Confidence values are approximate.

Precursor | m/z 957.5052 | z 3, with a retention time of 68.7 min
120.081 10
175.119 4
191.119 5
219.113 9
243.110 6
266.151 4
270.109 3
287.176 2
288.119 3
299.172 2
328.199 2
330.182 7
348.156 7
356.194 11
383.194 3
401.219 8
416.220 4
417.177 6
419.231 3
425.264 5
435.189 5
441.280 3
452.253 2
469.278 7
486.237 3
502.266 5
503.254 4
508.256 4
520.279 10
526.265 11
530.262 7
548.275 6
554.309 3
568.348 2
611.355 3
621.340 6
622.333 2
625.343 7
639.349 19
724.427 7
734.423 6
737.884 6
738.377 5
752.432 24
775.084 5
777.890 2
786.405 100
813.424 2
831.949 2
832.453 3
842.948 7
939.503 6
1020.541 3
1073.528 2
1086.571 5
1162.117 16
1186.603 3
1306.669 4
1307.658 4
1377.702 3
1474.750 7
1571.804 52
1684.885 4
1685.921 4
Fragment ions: y1+ 175.12; y3+ 425.26; y4+ 554.31; y5+ 625.34; y8+ 939.50; y9+ 1086.57; y11+ 1306.67; y12+ 1377.70; y13+ 1474.75; y13++ 737.88; y14+ 1571.80; y14++ 786.41; y15+ 1684.89; y15++ 842.95; y19++ 1020.54; y22++ 1162.12; b2+ 219.11; b3+ 348.16; b4+ 435.19; b5+ 548.28; b11+ 1073.53; y14-NH3++ 777.89; b4-H2O+ 417.18; b5-H2O+ 530.26; b8-H2O+ 813.42; a2+ 191.12; a5+ 520.28; internal GGQ 243.11; internal PPA 266.15; internal AES-H2O 270.11; internal AES 288.12; internal GQI 299.17; internal GGQI 356.19; internal PPAGY 486.24; internal PSVGGQ 526.27; imm F 120.08
ID: FAESLPSVGGQIIPPAGYFSQVAEHIR (firm)
Chemical formula: C132H200N34O38
Matched intensity: 70%
Source protein: 5-phosphohydroxy-L-lysine phospho-lyase (PHYKPL, Q8IUZ5)
Location: 211-237
Protein's organism: Homo sapiens
Precursor neutral mass: 2869.494 Da

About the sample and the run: The sample under study is from Homo sapiens. Fragmentation: HCD.